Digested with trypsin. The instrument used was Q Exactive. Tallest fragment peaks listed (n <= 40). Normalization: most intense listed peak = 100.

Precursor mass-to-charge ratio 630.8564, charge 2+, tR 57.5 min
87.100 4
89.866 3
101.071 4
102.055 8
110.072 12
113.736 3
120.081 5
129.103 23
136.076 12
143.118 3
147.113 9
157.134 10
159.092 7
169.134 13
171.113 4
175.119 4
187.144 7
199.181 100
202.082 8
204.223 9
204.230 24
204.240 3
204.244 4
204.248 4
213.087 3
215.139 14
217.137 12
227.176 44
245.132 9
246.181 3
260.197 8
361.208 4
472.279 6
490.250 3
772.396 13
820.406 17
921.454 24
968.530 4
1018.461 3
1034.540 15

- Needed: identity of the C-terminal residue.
  K, that is, lysine.

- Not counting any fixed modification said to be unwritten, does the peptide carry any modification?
  Negative.

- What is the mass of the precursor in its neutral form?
  Taking the proton mass 1.00728 off the m/z and then multiplying by 2 gives 1259.698 Da.

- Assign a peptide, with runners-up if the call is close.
  * LIITGSSVEDVK	near certain

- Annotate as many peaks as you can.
  102.055: Imm-E
129.103: y1-H2O
147.113: y1
187.144: internal IT-CO
199.181: a2
215.139: internal IT
227.176: b2
246.181: y2
361.208: y3
490.250: y4
820.406: y8
921.454: y9
1034.540: y10

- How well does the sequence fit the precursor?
  m/z (calc) = 630.8559; error = +0.8 ppm.